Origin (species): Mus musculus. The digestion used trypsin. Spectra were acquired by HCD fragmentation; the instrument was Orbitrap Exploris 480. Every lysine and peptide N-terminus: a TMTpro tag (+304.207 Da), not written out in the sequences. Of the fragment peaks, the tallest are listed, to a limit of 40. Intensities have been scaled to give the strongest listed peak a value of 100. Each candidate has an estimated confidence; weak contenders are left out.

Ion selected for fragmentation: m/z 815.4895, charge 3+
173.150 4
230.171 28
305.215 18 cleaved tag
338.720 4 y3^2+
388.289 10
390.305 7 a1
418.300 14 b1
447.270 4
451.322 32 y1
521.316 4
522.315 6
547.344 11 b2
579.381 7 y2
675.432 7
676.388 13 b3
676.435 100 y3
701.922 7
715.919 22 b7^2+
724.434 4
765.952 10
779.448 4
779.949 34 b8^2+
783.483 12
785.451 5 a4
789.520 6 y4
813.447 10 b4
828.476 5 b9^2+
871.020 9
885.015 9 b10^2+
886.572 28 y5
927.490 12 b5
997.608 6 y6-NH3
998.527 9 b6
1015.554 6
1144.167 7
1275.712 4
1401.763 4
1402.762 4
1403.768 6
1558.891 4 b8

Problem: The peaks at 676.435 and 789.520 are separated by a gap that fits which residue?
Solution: Here the gap is 113.085, a match for leucine or isoleucine (L/I) with its residue mass of 113.084.

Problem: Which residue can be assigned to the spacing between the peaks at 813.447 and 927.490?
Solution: For a gap of 114.043, the match is asparagine (N), with residue mass 114.043.

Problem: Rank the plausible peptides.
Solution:
1. IEEHNAKQPLPQK: confident

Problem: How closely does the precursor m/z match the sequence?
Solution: Compared with the calculated m/z (815.4862), the error amounts to +4.0 ppm.

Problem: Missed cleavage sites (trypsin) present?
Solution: Yes; the enzyme missed 1, after K7.

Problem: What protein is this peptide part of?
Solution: Ketohexokinase (Khk, P97328), residues 153 to 165.

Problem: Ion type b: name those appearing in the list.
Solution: b1, b2, b3, b4, b5, b6, b7, b8, b9 and b10.